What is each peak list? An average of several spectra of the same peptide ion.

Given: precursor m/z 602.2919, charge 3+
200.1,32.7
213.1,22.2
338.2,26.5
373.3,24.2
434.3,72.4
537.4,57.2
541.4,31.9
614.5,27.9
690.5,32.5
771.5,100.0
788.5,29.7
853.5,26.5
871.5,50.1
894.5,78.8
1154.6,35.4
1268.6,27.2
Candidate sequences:
  HQSAINGYYSHLSEAK [0.90]
Modifications: none
Identified fragments: 434.3 [y4]; 771.5 [y7 +SHL]; 1154.6 [y10 +GYY]; 1268.6 [y11 +N]; 537.4 [b5]; 871.5 [b8 +NGY]; 200.1 [y2-H2O]; 690.5 [b7-H2O]; 853.5 [b8-H2O]

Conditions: Sample species: Zea mays. Note that fragmentation was by HCD. Low-resolution MS/MS; allow 0.5 m/z on fragment masses.